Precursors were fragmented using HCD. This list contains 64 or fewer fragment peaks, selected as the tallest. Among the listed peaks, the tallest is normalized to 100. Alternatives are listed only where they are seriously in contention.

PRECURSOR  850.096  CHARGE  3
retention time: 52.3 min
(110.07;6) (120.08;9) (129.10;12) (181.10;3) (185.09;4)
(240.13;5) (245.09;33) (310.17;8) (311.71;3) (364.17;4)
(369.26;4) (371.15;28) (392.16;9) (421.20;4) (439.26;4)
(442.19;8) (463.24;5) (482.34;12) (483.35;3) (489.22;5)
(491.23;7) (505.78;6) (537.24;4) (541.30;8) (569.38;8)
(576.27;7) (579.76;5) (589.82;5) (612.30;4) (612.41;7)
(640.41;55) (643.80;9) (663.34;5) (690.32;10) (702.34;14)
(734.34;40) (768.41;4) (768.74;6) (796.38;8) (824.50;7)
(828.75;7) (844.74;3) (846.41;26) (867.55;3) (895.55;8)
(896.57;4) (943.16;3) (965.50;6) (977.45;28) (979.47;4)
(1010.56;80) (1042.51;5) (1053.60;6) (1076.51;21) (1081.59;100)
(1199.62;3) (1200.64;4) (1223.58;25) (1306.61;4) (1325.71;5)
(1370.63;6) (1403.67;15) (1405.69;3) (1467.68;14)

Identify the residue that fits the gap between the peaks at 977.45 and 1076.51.
Between the peaks lies a gap of 99.06, matching valine (V), for which the residue mass is 99.07.

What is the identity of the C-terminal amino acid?
Y, that is, tyrosine.

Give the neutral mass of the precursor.
Neutral mass = 3 × (m/z − 1.00728) = 2547.266 Da.

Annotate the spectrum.
310.17  y2 +KY
576.27  y4 +HE
690.32  y5 +N
846.41  y7 +GV
977.45  y8 +M
489.22  y8^2
1076.51  y9 +V
1223.58  y10 +F
612.30  y10^2
1370.63  y11 +M[Oxidation]
1467.68  y12 +P
734.34  y12^2
369.26  b3 +RVI
482.34  b4 +I
569.38  b5 +S
640.41  b6 +A
824.50  b8 +PS
895.55  b9 +A
1010.56  b10 +D
505.78  b10^2
1081.59  b11 +A
541.30  b11^2
589.82  b12^2 +P
1325.71  b13 +M[Oxidation]
663.34  b13^2
421.20  y3-H2O
1403.67  y12-CH4SO
702.34  y12-CH4SO^2
120.08  b2-NH3^2
311.71  b6-H2O^2
439.26  b9-H2O^2
612.41  a6
1053.60  a11
185.09  internal PS
245.09  internal PM[Oxidation]
371.15  internal PSAD
392.16  internal PM[Oxidation]F
442.19  internal PSADA
491.23  internal PM[Oxidation]FV
110.07  immonium H

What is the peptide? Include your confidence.
RVIISAPSADAPM[Oxidation]FVMGVNHEKY
Assignment confidence: 99%